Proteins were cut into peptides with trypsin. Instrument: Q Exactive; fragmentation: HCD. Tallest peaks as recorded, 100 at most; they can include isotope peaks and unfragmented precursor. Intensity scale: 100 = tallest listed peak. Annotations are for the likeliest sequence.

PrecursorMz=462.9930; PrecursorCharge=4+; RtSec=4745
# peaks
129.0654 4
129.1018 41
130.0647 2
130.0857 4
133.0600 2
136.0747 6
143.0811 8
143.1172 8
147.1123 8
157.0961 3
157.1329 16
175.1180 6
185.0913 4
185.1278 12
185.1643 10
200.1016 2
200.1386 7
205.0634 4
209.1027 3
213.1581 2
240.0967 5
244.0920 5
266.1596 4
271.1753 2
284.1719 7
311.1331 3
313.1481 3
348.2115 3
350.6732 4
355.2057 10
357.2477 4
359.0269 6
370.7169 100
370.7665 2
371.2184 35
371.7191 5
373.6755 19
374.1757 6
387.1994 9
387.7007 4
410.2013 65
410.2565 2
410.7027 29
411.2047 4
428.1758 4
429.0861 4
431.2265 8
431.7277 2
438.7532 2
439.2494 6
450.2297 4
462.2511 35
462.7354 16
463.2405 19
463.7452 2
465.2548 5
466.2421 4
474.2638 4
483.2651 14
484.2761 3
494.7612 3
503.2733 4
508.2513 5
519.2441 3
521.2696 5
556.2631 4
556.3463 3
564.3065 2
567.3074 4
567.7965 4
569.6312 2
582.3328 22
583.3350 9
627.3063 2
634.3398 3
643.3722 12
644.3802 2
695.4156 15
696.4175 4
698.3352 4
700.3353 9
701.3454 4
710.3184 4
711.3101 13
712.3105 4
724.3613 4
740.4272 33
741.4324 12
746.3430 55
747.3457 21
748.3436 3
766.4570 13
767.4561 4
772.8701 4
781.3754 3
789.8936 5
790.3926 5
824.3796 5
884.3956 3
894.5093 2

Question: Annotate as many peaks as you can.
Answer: 147.1123 is y1, 284.1719 is y2, 355.2057 is y3, 483.2651 is y4, 582.3328 is y5, 695.4156 is y6, 348.2115 is y6^2, 766.4570 is y7, 894.5093 is y8, 789.8936 is y14^2, 569.6312 is y15^3, 143.0811 is b2, 271.1753 is b3, 698.3352 is b7, 129.1018 is y1-18, 130.0857 is y1-17, 266.1596 is y2-18, 465.2548 is y4-18, 466.2421 is y4-17, 439.2494 is y8-17^2, 503.2733 is y9-18^2, 567.3074 is y10-18^2, 567.7965 is y10-17^2, 781.3754 is y14-17^2, 313.1481 is int PSQ, 428.1758 is int PSQD, 583.3350 is y5 13C, 696.4175 is y6 13C, 767.4561 is y7 13C, 790.3926 is y14^2 13C

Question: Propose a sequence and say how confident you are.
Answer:
1. AAKPSQDQEQALVQAHK (prob. 0.99)

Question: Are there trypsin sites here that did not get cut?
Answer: Missed sites: 0.

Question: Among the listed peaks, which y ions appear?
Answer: y1, y2, y3, y4, y5, y6, y7, y8, y14 and y15.

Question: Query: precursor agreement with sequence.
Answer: Theoretical m/z = 462.9945, thus error = -3.3 ppm.

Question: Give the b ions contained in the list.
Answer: b2, b3 and b7.